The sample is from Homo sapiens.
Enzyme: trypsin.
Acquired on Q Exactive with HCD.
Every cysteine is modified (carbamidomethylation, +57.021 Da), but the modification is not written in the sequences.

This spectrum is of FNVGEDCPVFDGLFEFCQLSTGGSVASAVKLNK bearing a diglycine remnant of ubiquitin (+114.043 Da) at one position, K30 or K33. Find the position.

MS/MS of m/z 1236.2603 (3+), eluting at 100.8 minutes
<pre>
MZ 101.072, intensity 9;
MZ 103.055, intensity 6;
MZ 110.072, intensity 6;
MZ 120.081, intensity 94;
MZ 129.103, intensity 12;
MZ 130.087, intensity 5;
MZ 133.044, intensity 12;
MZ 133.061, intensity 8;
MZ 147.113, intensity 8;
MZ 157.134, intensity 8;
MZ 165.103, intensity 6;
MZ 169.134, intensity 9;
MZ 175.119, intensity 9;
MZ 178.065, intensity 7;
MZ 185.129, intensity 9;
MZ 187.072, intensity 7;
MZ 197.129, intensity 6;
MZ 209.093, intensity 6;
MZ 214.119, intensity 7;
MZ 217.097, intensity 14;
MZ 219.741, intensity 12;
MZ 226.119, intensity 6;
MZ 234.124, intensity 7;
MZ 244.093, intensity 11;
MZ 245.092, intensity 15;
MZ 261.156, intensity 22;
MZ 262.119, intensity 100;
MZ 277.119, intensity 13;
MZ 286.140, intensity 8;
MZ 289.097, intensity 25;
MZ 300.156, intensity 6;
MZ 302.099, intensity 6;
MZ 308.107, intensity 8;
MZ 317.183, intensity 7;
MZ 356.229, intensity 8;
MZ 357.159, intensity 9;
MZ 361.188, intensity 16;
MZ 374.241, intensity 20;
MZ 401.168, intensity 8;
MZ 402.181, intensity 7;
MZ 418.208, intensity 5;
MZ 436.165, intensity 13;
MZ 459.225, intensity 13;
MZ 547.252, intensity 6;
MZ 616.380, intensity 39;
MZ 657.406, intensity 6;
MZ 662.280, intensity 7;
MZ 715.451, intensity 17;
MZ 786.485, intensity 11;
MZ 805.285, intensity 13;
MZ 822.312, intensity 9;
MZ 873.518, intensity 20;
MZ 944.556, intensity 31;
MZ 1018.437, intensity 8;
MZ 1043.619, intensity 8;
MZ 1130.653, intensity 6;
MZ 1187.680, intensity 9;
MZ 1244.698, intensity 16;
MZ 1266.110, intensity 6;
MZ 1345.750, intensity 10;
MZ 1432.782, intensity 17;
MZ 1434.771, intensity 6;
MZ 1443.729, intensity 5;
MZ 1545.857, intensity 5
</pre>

The modification is assigned to K30: FNVGEDCPVFDGLFEFCQLSTGGSVASAVK[GG]LNK. The signal assigned to y1 at 147.113 and y3 at 374.241 is compatible with K30 and not with K33.

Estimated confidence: 99%
Matched peaks:
m/z 147.11: y1
m/z 261.16: y2
m/z 374.24: y3
m/z 616.38: y4
m/z 715.45: y5
m/z 786.49: y6
m/z 873.52: y7
m/z 944.56: y8
m/z 1043.62: y9
m/z 1130.65: y10
m/z 1187.68: y11
m/z 1244.70: y12
m/z 1345.75: y13
m/z 1432.78: y14
m/z 1545.86: y15
m/z 262.12: b2
m/z 361.19: b3
m/z 418.21: b4
m/z 547.25: b5
m/z 662.28: b6
m/z 822.31: b7
m/z 1018.44: b9
m/z 129.10: y1-H2O
m/z 130.09: y1-NH3
m/z 356.23: y3-H2O
m/z 245.09: b2-NH3
m/z 805.29: b7-NH3
m/z 234.12: a2
m/z 169.13: int(PV-CO)
m/z 187.07: int(GE)
m/z 197.13: int(PV)
m/z 214.12: int(NV)
m/z 277.12: int(FE)
m/z 286.14: int(VGE)
m/z 289.10: int(CQ)
m/z 302.10: int(GED)
m/z 308.11: int(FC)
m/z 357.16: int(CPV)
m/z 401.17: int(VGED)
m/z 402.18: int(CQL)
m/z 436.17: int(FCQ)
m/z 459.23: int(PVFD)
m/z 101.07: immonium Q
m/z 120.08: immonium F
m/z 133.04: immonium C(cam)